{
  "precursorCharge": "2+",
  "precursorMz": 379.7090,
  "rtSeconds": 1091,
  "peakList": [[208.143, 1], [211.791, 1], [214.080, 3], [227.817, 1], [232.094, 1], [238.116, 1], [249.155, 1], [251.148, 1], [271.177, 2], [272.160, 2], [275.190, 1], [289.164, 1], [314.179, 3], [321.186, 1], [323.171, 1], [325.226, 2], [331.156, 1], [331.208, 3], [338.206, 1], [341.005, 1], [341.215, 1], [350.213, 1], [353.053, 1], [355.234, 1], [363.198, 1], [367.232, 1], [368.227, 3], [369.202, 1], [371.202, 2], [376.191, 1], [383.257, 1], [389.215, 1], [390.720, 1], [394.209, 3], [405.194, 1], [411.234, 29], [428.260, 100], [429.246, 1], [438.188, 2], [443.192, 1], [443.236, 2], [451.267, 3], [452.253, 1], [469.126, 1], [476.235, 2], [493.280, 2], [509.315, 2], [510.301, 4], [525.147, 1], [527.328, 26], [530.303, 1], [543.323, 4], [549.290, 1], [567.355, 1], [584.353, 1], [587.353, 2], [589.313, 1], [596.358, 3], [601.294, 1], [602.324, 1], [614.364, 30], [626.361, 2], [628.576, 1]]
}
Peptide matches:
  (cam)-SSVPGVR 85%
Theoretical neutral mass: 757.4083 Da
Precursor error: -6.3 ppm
Share of listed intensity explained: 74%
Bonds covered: 4 of 6
Organism: Homo sapiens
Peak assignments: b2-H2O 214.080, b2 232.094, y3-NH3 314.179, b3 331.156, y3 331.208, precursor-NH3++ 371.202, y4-NH3 411.234, y4 428.260, y5-NH3 510.301, y5 527.328, y6-H2O 596.358, y6 614.364

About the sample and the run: Taxon: Homo sapiens. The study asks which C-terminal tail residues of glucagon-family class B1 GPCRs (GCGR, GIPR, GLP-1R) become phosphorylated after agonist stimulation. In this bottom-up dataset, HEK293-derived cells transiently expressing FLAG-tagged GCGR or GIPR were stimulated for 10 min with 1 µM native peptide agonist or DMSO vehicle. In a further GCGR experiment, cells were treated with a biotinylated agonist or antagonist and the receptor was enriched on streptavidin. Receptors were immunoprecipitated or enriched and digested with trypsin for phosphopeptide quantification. Experimental condition: strain: FreeStyle 293-F; material: cells; treatment: glucagon (1-29); dose: 1 µM; time: 10 min. Proteins were subjected to digestion with trypsin.